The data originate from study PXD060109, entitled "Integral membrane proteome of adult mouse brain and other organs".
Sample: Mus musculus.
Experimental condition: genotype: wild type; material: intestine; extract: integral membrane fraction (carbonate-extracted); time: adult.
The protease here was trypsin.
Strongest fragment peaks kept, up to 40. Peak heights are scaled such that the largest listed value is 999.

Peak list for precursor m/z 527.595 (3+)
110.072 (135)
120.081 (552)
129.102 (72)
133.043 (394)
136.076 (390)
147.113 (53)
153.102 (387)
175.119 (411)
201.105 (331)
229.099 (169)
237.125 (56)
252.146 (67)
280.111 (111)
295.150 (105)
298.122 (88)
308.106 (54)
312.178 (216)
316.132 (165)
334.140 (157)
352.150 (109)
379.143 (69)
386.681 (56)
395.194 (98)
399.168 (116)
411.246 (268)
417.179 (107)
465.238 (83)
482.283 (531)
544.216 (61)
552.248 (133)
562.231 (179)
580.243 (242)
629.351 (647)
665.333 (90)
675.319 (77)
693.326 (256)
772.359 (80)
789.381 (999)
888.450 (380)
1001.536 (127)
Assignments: immonium H 110.072, immonium F 120.081, immonium C(cam) 133.043, immonium Y 136.076, y_1 175.119, a_2 201.105, b_2 229.099, internal C(cam)F-CO 280.111, y_2-NH3 295.150, b_3-H2O 298.122, internal C(cam)F 308.106, y_2 312.178, b_3 316.132, internal STY-H2O 334.140, internal STY 352.150, internal C(cam)FA 379.143, y_6-NH3²⁺ 386.681, y_6²⁺ 395.194, b_4-H2O 399.168, y_3 411.246, b_4 417.179, y_4 482.283, a_5 552.248, b_5-H2O 562.231, b_5 580.243, y_5 629.351, a_6 665.333, b_6-H2O 675.319, b_6 693.326, y_6-NH3 772.359, y_6 789.381, y_7 888.450, y_8 1001.536
Putative peptide: PMSTYLVC(cam)FAVHR
Posterior probability: 99%
Elemental formula: C71H109N19O18S2
Theoretical neutral mass: 1579.7639 Da
Share of listed intensity explained: 91%
Protein: Glutamyl aminopeptidase (Enpep, P16406)
Protein positions: 273-285
Taxon: Mus musculus
Measured neutral mass: 1579.763 Da